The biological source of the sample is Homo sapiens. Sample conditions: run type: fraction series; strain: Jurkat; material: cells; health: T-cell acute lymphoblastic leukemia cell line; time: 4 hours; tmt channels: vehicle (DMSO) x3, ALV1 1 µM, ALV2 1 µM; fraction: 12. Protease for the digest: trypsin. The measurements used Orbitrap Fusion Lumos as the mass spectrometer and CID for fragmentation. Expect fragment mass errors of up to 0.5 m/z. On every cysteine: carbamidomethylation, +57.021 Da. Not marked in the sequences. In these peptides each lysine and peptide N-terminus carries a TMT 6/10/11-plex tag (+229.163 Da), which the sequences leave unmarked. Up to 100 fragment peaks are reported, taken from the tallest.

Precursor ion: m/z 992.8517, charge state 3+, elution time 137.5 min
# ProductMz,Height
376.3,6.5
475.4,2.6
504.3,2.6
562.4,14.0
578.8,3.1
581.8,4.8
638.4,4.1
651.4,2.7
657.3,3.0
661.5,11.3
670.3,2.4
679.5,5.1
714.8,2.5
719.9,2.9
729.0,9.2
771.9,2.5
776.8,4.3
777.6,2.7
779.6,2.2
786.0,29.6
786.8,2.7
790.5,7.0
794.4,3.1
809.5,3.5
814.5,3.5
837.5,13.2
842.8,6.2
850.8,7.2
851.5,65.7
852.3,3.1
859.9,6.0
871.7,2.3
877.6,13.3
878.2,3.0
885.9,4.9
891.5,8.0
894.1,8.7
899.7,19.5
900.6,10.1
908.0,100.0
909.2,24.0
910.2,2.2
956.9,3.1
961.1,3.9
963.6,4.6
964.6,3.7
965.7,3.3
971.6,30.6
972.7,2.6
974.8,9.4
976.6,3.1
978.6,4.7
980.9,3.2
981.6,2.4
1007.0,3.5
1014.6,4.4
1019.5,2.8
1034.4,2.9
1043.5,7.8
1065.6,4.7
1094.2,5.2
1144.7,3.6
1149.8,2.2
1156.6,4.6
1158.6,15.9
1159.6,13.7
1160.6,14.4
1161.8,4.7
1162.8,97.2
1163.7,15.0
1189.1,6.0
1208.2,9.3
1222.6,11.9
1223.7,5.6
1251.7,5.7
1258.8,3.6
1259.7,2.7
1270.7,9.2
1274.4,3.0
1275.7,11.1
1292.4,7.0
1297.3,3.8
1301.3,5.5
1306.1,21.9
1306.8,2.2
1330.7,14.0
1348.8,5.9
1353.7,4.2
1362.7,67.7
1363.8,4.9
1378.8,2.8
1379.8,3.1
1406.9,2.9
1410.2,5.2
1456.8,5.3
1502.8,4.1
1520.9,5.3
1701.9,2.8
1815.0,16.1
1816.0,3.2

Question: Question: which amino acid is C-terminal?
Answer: Lysine, i.e. K.

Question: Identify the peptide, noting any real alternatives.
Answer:
1) RETYTFENSVNMLPSSTEVSVK 99%

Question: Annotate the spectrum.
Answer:
- y1, 376.3
- y2, 475.4
- y3, 562.4
- y10++, 638.4
- y4, 661.5
- b10++, 729.0
- b4, 779.6
- b11++, 786.0
- y5, 790.5
- b12++, 851.5
- y6, 891.5
- b13++, 908.0
- y7, 978.6
- b16++, 1043.5
- y8, 1065.6
- b17++, 1094.2
- y9-H2O, 1144.7
- b7, 1156.6
- b18++, 1158.6
- y9, 1162.8
- y9 M+1, 1163.7
- b19++, 1208.2
- y20-H2O++, 1222.6
- b20++, 1251.7
- y10-NH3, 1258.8
- y10-NH3 M+1, 1259.7
- b8, 1270.7
- y10, 1275.7
- b21++, 1301.3
- y11, 1406.9
- b10, 1456.8
- y12, 1520.9
- b12, 1701.9
- b13, 1815.0
- b13 M+1, 1816.0

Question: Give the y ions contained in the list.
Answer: y1, y2, y3, y4, y5, y6, y7, y8, y9, y10, y11 and y12.